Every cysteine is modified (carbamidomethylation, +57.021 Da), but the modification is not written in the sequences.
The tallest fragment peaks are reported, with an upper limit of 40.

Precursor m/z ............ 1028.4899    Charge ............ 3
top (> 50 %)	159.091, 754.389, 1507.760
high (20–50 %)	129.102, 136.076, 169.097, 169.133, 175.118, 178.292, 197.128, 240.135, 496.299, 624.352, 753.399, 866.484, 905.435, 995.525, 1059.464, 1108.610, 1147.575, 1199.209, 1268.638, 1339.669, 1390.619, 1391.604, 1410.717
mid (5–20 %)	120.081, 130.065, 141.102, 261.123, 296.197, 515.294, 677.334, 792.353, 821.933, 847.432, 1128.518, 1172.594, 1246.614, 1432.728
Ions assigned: 175.118 y1 +R; 496.299 y4 +HLA; 624.352 y5 +Q; 753.399 y6 +E; 866.484 y7 +L; 995.525 y8 +E; 1108.610 y9 +I; 1268.638 y10 +C; 1339.669 y11 +A; 1410.717 y12 +A; 1507.760 y13 +P; 754.389 y13²⁺; 847.432 y14²⁺ +W; 169.097 b2 +AP; 1128.518 b10; 1390.619 b12 +FD; 141.102 a2; 169.133 int(PV-CO); 197.128 int(PV); 240.135 int(PAA); 261.123 int(PY); 296.197 int(PVV); 120.081 Imm-F; 136.076 Imm-Y; 159.091 Imm-W
Ranked matches:
1. APYPVVEEENFDWPAACIELEQHLAR, 99%
Modifications: only the fixed ones
Matched intensity: 75%
Bonds covered: 14 of 25
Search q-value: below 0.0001
Source protein: F-box/WD repeat-containing protein 9 (Fbxw9, F8VPX2)
Protein positions: 130-155
Protein's organism: Mus musculus

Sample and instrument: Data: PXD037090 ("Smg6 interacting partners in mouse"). Source species: Mus musculus. Experimental condition: material: chromatoid body from testis; genotype: control (Smg6 floxed, Ngn3-Cre negative); extract: DDX4 immunoprecipitation (chromatoid body isolation). Cleaved with trypsin. For these measurements the instrument was LTQ Orbitrap Elite and fragmentation was done by HCD.